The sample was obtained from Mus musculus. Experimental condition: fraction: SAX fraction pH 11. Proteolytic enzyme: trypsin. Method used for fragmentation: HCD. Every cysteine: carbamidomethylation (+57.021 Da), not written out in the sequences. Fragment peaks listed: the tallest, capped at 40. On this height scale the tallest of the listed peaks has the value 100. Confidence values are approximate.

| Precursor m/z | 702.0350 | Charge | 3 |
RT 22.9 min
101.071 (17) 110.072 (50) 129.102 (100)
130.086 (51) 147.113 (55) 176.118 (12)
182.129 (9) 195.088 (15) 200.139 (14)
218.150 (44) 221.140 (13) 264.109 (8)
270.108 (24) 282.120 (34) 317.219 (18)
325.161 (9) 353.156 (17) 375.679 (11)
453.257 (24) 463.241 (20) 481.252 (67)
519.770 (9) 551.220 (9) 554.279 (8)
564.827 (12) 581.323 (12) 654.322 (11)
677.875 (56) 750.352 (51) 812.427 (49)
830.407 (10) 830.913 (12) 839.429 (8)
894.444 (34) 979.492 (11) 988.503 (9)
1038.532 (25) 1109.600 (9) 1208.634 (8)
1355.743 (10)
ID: KASGHPGDPESQQRLAQVAK (confidence 90%)
Modified residues: none; Matched intensity: 85%; Bond coverage: 9 of 19; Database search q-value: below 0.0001; Precursor neutral mass: 2103.083 Da; Order not fixed by the main ion series: S3-H5, P6-D8, P9-E10, S11-A16
Peak annotations:
y1-H2O	129.10
b5	481.25
y12^2	677.88
y1	147.11
y1-NH3	130.09
b8	750.35
immonium H	110.07
y15^2	812.43
y2	218.15
internal SGH	282.12
b17^2	894.44
a5	453.26
internal PGD	270.11
b5-H2O	463.24
y3	317.22
immonium Q	101.07
internal ASGH	353.16
internal GH	195.09
b2	200.14
b16^2+i	830.91
y10^2	564.83
b8^2	375.68
b19^2	979.49
b16^2	830.41
b2-H2O	182.13
y19^2	988.50
internal SGH-H2O	264.11